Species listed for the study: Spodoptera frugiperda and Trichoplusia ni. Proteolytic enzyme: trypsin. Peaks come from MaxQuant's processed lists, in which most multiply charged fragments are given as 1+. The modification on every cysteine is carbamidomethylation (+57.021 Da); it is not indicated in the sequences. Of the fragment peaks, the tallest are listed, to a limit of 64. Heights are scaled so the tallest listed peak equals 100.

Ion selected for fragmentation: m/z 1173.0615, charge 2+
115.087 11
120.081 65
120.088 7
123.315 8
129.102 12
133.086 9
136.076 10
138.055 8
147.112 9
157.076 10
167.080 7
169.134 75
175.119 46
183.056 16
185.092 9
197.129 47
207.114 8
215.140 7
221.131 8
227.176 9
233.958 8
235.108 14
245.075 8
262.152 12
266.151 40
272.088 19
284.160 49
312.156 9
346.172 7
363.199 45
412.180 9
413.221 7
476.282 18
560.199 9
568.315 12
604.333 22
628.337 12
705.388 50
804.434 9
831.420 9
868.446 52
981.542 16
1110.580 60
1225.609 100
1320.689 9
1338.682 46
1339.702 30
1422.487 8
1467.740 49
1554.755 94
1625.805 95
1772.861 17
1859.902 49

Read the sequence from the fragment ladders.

The precursor appears at m/z 1173.0615 with charge 2+; its neutral mass is 2344.108 Da.

Reading from the C-terminal end, the y series starts at water plus a proton (19.018):
y1 175.119: +156.101 = R
y2 262.152: +87.033 = S
y3 363.199: +101.047 = T
y4 476.282: +113.083 = L/I
y5 604.333: +128.051 = Q
y6 705.388: +101.055 = T
y7 868.446: +163.058 = Y
y8 981.542: +113.096 = L/I
y9 1110.580: +129.038 = E
y10 1225.609: +115.029 = D
y11 1338.682: +113.073 = L/I
y12 1467.740: +129.058 = E
y13 1554.755: +87.015 = S
y14 1625.805: +71.050 = A
y15 1772.861: +147.056 = F
y16 1859.902: +87.041 = S
Spacing between the final y ion and MH+: 485.21 = an open gap

What the steps support is (485.21 Da)SFASELDELYTQLTSR; they leave the rest open. Read L as L or I.

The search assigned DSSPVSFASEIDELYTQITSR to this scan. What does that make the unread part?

- DSSPV: calculated 485.212, observed 485.21
Whole peptide: calculated 2344.107 Da, measured 2344.108.

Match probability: 0.99
Peak labels: 1225.61 -> y(10)+, 1625.81 -> y(14)+, 1554.76 -> y(13)+, 169.13 -> int. PV-CO, 120.08 -> imm. F, 1110.58 -> y(9)+, 868.45 -> y(7)+, 705.39 -> y(6)+, 284.16 -> int. SPV, 1859.90 -> y(16)+, 1467.74 -> y(12)+, 197.13 -> int. PV, 175.12 -> y(1)+, 1338.68 -> y(11)+, 363.20 -> y(3)+, 266.15 -> int. SPV-H2O, 604.33 -> y(5)+, 272.09 -> b(3)-H2O+, 476.28 -> y(4)+, 1772.86 -> y(15)+, 981.54 -> y(8)+, 235.11 -> int. SF, 262.15 -> y(2)+, 136.08 -> imm. Y, 1320.69 -> y(11)-H2O+, 185.09 -> int. SP, 245.08 -> int. DE, 207.11 -> int. SF-CO, 215.14 -> int. IT, 346.17 -> y(3)-NH3+, 167.08 -> int. SP-H2O